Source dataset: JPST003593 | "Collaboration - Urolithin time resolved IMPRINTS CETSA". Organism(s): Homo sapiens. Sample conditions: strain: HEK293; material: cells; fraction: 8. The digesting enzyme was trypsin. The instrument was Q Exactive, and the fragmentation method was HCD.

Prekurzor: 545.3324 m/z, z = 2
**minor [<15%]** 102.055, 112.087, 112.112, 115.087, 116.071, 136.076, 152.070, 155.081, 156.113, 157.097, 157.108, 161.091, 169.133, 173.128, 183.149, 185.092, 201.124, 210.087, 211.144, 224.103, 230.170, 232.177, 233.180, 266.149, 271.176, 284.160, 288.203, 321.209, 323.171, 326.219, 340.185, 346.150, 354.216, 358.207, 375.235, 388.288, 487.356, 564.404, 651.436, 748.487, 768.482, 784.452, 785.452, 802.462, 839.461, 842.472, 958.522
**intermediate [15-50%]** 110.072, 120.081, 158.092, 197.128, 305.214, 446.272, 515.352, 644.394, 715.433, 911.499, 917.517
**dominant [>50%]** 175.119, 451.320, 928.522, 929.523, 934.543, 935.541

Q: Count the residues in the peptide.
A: 7 residues.

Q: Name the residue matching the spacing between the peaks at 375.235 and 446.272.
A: gap=71.037; residue=alanine (A); residue mass=71.037

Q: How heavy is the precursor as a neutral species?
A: Take the m/z, subtract 1.00728, multiply what remains by 2, and you get 1088.650 Da.

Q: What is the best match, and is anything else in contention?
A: {"[+304.2071]-PIEASIR": 0.98}

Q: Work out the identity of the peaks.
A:
* 175.119 = y1
* 446.272 = y4
* 644.394 = b3
* 305.214 = tag ion
* 158.092 = y1-NH3
* 515.352 = b2
* 715.433 = b4
* 802.462 = b5
* 784.452 = b5-H2O
* 112.087 = immonium R-NH3
* 288.203 = y2
* 271.176 = y2-NH3
* 102.055 = immonium E
* 487.356 = a2
* 358.207 = y3-NH3
* 157.108 = y1-H2O
* 375.235 = y3

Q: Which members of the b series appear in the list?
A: b2, b3, b4 and b5.

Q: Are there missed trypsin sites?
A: None present.

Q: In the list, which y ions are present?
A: y1, y2, y3 and y4.